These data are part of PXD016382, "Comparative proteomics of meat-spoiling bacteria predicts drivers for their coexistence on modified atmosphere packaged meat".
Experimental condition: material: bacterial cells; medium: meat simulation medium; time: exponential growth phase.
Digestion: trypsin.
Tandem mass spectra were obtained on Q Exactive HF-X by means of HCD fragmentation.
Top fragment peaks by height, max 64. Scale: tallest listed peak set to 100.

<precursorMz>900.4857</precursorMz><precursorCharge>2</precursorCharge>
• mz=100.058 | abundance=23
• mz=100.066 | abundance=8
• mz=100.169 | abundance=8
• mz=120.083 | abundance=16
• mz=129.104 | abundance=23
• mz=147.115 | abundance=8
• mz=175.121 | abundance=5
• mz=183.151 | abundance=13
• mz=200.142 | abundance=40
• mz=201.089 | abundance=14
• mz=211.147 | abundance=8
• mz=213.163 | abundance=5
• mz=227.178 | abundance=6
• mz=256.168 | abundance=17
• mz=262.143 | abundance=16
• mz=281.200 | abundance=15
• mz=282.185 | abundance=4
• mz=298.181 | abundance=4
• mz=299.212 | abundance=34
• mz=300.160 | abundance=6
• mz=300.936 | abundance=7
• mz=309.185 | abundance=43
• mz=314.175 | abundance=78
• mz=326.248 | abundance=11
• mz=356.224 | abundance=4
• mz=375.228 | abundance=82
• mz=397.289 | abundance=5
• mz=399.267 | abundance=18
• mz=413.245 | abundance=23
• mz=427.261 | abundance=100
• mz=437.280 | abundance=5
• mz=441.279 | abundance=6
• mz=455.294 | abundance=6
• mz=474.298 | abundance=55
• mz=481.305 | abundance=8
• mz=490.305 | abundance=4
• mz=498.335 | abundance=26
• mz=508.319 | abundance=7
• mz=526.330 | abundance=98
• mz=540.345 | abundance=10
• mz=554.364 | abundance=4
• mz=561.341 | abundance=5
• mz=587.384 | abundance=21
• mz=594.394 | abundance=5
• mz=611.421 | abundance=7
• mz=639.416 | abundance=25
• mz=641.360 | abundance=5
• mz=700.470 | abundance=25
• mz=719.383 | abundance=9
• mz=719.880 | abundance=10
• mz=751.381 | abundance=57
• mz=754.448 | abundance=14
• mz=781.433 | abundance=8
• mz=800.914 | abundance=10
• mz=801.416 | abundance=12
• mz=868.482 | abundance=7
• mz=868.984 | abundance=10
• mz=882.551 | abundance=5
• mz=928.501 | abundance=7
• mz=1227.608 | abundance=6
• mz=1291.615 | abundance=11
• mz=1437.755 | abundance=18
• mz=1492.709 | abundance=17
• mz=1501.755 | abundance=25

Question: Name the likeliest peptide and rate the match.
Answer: AKVPLSEM(+15.99)FGYATTLR
Posterior probability: 99%

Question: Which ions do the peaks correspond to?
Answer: F immonium 120.083; y1 175.121; b2 200.142; b3-H2O 281.200; b3-NH3 282.185; PLS internal 298.181; b3 299.212; y4 490.305; y5 561.341; y13-CH4SO(2+) 719.383; y13-CH4SO(2+) M+1 719.880; y13(2+) 751.381; y7 781.433; y14(2+) 800.914; y14(2+) M+1 801.416; precursor-CH4SO(2+) 868.482; precursor-CH4SO(2+) M+1 868.984; y8 928.501; y11-CH4SO 1227.608; y11 1291.615; y13-CH4SO 1437.755; y13 1501.755

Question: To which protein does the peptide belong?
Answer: Elongation factor G (fusA, A0AB35FZQ1, Leuconostoc gelidum), residues 653 to 668; number of other genes with the same peptide: 1.

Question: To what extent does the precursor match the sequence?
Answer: Calculated m/z: 900.4717; error: +15.6 ppm.

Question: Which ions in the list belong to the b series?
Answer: b2 and b3.